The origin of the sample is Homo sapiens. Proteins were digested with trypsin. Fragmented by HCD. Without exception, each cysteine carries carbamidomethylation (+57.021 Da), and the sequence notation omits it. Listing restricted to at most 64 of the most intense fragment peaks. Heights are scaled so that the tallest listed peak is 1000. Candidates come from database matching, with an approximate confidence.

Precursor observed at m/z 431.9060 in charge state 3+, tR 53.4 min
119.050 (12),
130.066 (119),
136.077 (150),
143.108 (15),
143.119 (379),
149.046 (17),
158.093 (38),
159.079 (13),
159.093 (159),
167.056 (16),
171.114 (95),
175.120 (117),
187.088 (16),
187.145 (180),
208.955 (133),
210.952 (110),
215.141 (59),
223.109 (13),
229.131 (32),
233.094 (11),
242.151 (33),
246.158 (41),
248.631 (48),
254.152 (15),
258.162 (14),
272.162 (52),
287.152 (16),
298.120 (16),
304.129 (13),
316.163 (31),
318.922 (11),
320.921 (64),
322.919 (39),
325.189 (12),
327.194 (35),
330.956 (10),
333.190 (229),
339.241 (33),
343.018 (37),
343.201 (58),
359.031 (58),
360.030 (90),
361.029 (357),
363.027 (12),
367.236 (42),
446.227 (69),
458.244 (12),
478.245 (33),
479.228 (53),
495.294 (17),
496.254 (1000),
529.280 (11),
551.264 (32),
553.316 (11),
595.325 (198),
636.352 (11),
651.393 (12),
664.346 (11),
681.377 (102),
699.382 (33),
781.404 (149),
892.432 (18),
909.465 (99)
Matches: {"GLTLQWVYSAR": "secure"}
Modified residues: none; Formula: C60H92N16O16; Theoretical neutral mass: 1292.6877 Da; Precursor mass error: +6.5 ppm; Explained intensity: 72%; Protein match: Transferrin receptor protein 2 (TFR2, Q9UP52); Residues: 668-678
Annotated peaks:
ion	m/z
immonium Y	136.077
a2	143.119
y1-17	158.093
internal SA	159.079
immonium W	159.093
b2	171.114
y1	175.120
internal LT-28	187.145
internal LT	215.141
y2-17	229.131
internal LQ	242.151
y2	246.158
y4^2	248.631
b3-18	254.152
b3	272.162
y3-17	316.163
internal TLQ-18	325.189
y3	333.190
internal TLQ	343.201
b4-18	367.236
y7-18^2	446.227
y4-18	478.245
y4-17	479.228
b5-18	495.294
y4	496.254
internal TLQW	529.280
y5	595.325
b6-18	681.377
b6	699.382
y6	781.404
y7-17	892.432
y7	909.465